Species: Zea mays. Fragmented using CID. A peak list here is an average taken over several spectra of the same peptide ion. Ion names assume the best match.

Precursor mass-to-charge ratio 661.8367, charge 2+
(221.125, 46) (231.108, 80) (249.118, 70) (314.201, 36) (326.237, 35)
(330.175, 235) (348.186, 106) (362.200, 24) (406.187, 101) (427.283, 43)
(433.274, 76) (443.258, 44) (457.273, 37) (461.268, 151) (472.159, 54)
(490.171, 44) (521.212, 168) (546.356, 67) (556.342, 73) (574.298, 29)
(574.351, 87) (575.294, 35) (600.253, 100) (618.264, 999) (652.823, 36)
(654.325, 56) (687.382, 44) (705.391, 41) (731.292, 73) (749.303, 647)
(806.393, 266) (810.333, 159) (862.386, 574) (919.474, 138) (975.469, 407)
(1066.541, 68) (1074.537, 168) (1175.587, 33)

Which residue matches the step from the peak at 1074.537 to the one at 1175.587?
Difference 101.050, in line with threonine (T) (residue mass 101.048).

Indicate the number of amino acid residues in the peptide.
The peptide has 12 residues.

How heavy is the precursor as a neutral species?
1321.659 Da = 2 × (m/z − 1.00728).

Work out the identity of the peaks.
618.26 (y6) | 749.30 (y7) | 862.39 (y8) | 975.47 (y9) | 330.18 (b3-18) | 521.21 (y5) | 1074.54 (y10) | 461.27 (b4) | 348.19 (b3) | 406.19 (y4) | 600.25 (y6-18) | 574.35 (b5) | 231.11 (b2-18) | 433.27 (a4) | 731.29 (y7-18) | 556.34 (b5-18) | 249.12 (b2) | 546.36 (a5) | 472.16 (internal-PN(+0.98)GSD) | 221.13 (a2) | 443.26 (b4-18) | 687.38 (b6-18) | 427.28 (internal-TVLL) | 705.39 (b6) | 457.27 (internal-VLLM) | 314.20 (internal-TVL) | 652.82 (parent-18^2+) | 326.24 (internal-VLL) | 1175.59 (y11)

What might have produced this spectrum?
1) FTVLLMPN(+0.98)GSDK 0.99

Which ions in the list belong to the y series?
y4, y5, y6, y7, y8, y9, y10 and y11.

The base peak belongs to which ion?
The peak at m/z 618.264 is assigned to y6, which represents the last 6 residues (PNGSDK), charge 1+.

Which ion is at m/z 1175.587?
What appears at m/z 1175.587 is y11, namely the last 11 residues (TVLLMPNGSDK), charge 1+.